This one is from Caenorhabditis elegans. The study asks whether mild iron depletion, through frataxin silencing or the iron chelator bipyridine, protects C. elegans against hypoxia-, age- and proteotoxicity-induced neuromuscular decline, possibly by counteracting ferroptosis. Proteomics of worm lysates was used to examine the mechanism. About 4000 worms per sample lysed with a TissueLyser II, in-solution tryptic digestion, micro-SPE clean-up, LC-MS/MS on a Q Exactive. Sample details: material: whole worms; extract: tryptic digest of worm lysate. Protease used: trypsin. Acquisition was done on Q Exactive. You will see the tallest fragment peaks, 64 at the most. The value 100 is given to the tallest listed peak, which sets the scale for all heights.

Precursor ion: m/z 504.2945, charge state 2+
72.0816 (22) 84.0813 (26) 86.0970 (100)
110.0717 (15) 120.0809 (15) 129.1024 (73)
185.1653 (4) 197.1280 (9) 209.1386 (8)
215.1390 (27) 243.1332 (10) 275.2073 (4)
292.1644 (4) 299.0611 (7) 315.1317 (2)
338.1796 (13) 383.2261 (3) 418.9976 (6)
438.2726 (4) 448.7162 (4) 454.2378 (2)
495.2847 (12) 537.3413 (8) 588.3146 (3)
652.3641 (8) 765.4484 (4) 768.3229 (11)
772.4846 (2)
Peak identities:
275.2073: y(2)
438.2726: y(3)
537.3413: y(4)
652.3641: y(5)
765.4484: y(6)
383.2261: y(6)(2+)
243.1332: b(2)
129.1024: y(1)-H2O
215.1390: a(2)
495.2847: precursor-H2O(2+)
292.1644: YK internal
72.0816: V immonium
84.0813: K-NH3 immonium
86.0970: L/I immonium
Suggested sequence: ELLDVYKK, 99%
Mods: none
Chemical formula: C47H78N10O14
Precursor mass error: +4.5 ppm
Observed mass: 1006.574 Da
Residues whose order the peaks leave open: E1-L2